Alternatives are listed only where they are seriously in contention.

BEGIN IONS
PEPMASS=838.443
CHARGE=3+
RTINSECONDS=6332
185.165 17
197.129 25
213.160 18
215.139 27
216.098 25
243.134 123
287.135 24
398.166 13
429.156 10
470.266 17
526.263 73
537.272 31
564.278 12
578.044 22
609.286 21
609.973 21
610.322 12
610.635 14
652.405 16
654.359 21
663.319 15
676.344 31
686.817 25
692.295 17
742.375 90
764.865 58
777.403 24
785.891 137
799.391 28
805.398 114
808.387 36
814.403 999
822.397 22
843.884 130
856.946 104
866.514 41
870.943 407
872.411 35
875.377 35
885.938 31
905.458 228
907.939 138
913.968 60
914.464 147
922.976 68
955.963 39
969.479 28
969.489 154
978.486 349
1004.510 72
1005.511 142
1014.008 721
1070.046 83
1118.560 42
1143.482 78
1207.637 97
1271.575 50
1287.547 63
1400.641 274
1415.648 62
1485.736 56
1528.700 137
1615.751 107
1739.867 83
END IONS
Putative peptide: IVKPNGEKPDEFESGISQALLEL
Match confidence: 90%
Close rivals: nothing close
Mods: none; Molecular formula: C112H181N27O38; Matched intensity: 61%; Backbone bonds with an ion: 10 of 22; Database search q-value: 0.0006; Protein match: Small ribosomal subunit protein eS7 (Rps7, P62082); Termini: one end was not made by the enzyme
Fragment ions:
b15++	814.403
b19++	1014.008
b16++	870.943
b18++	978.486
b17-H2O++	905.458
b18-H2O++	969.489
b17++	914.464
b14++	785.891
y2-H2O	243.134
b15-H2O++	805.398
b11	1207.637
b13++	742.375
int(PNGEK)	526.263
b8	866.514
int(SQ)	216.098
int(SQA)	287.135
b2	213.160
a2	185.165
int(PNGE)	398.166

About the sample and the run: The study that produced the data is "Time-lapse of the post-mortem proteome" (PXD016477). Sample from Mus musculus. Protease for the digest: trypsin. The measurements were made on Q Exactive.